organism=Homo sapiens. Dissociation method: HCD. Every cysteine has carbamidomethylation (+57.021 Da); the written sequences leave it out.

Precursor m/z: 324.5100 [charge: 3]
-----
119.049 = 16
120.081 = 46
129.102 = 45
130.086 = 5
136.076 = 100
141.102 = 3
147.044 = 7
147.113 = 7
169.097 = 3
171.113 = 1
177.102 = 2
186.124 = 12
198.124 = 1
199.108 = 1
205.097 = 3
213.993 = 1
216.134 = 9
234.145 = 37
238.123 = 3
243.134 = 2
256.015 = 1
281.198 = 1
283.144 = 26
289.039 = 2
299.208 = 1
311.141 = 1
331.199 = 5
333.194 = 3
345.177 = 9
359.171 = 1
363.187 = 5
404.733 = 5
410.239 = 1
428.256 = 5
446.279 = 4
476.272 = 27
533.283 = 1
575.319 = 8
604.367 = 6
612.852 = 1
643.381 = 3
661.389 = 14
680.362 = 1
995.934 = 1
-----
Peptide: YFGKLESK
Assignment confidence: 99%
Not ruled out: none in contention
Calculated mass: 970.5124 Da
Precursor error: -4.3 ppm
Explained intensity: 86%
Protein match: Interleukin-18 (IL18, Q14116)
Protein positions: 37-44
Observed mass: 970.508 Da
Annotation: {"immonium Y": 136.076, "immonium F": 120.081, "y1-H2O": 129.102, "y2": 234.145, "y4": 476.272, "a2": 283.144, "y6": 661.389, "int(GK)": 186.124, "y2-H2O": 216.134, "y3-H2O": 345.177, "y1": 147.113, "y5": 604.367, "y7++": 404.733, "y3": 363.187, "y1-NH3": 130.086, "y6++": 331.199, "int(FGKL)": 446.279, "y6-H2O": 643.381, "int(FG)": 205.097, "int(FGK)": 333.194, "int(LE)": 243.134, "int(FG-CO)": 177.102, "b2": 311.141, "int(GKL)": 299.208}